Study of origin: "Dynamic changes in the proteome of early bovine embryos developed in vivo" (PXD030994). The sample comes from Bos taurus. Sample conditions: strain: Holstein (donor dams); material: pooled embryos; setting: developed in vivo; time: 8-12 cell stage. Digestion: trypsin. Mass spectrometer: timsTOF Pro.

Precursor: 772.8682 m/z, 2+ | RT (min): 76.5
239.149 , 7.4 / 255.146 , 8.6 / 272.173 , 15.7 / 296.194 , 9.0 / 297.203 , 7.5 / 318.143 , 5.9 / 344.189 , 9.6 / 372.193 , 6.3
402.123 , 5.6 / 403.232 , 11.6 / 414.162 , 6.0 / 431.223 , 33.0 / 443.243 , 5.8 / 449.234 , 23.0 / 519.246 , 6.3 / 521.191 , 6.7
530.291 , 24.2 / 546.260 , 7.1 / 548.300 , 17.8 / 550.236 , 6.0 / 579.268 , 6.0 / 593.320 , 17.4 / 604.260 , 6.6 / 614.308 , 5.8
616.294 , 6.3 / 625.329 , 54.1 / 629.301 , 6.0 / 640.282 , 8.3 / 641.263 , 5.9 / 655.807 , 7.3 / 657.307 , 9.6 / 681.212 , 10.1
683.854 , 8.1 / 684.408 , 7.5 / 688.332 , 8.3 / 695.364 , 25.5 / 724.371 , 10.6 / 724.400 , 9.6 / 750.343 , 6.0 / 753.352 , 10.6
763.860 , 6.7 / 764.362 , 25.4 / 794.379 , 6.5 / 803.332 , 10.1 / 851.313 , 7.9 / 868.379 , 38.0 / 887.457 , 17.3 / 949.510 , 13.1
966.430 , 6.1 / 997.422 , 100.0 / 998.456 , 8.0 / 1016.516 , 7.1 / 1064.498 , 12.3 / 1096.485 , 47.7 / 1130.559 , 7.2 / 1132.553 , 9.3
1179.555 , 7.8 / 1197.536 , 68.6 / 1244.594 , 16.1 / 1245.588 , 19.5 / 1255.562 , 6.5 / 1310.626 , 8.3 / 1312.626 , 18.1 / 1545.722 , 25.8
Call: SFLTVEDC(+57.02)FELGK - 99%
Molecular formula: C69H105N15O23S
Precursor mass error: -0.6 ppm
Intensity explained: 46%
Cleavages seen: 7 of 12
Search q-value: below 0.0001
Fragment ions:
mz,ion
997.422,y8
1197.536,y10
1096.485,y9
868.379,y7
431.223,b4-H2O
764.362,prec-NH3++
530.291,b5-H2O
449.234,b4
548.300,b5
593.320,y5
753.352,y6
1310.626,y11
655.807,y11++
763.860,prec-H2O++
443.243,int LTVE